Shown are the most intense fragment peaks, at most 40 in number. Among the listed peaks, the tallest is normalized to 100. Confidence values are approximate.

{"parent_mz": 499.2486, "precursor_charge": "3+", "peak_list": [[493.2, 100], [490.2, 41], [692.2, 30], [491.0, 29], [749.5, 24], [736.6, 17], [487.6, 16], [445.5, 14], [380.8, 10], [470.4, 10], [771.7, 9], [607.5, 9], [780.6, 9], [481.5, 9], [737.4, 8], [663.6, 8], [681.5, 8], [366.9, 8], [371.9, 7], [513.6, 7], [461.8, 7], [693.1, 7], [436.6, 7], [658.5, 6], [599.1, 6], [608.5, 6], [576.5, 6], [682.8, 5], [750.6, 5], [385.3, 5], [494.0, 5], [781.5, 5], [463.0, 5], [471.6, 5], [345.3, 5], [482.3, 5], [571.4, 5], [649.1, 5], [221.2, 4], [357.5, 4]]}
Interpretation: LGEHHSVEDFAVR (confidence 0.99)
Precursor error: +1.6 ppm
Explained intensity: 43%
Precursor neutral mass: 1494.724 Da
Order not shown by the fragments: G2-E3, H4-V7, D9-F10, A11-R13
Explained peaks:
| m/z | ion |
|---|---|
| 345.3 | y3 |
| 380.8 | b7²⁺ |
| 445.5 | b8²⁺ |
| 493.2 | precursor-H2O³⁺ |
| 576.5 | b10²⁺ |
| 599.1 | y10²⁺ |
| 607.5 | y5 |
| 692.2 | y12²⁺ |
| 736.6 | y6 |
| 737.4 | y6 13C |

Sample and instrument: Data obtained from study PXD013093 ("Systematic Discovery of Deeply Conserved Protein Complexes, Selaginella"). Derived from Selaginella moellendorffii. Experimental condition: run type: fraction series; material: green tissue; extract: native protein extract, size exclusion chromatography; fraction: SEC fraction 05. The digestion used trypsin. Data were collected on Orbitrap Fusion Lumos. Fragment masses are of low resolution, good to about 0.5 m/z.